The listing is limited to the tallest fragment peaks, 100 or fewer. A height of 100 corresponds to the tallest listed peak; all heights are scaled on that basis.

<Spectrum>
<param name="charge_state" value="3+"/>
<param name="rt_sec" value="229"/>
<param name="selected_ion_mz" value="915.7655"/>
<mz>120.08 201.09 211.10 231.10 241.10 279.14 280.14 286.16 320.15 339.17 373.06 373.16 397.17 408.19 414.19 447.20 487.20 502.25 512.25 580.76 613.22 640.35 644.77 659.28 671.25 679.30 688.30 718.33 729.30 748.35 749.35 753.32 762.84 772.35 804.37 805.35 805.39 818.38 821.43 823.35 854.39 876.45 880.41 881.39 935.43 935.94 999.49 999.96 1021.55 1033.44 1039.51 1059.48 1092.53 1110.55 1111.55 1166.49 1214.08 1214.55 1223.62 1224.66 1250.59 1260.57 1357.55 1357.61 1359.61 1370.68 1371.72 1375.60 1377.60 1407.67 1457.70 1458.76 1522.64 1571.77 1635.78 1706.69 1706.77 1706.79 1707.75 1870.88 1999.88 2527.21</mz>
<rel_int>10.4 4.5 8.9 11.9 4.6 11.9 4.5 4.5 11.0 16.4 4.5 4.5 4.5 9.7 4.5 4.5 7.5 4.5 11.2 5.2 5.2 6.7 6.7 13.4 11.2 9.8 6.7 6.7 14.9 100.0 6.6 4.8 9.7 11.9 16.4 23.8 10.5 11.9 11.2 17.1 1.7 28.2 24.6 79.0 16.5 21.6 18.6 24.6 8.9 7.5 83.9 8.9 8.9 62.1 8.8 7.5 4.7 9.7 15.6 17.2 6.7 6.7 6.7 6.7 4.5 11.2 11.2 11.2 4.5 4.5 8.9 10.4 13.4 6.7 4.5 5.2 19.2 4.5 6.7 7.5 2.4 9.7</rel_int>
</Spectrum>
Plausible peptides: no peptide assigned
Measured neutral mass: 2744.275 Da

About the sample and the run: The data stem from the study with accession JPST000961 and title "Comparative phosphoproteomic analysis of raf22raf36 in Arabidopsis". Sample source (organism): Arabidopsis thaliana. The protease used was trypsin. For these measurements the instrument was TripleTOF 5600. MS2 resolution: low (0.5 m/z tolerance).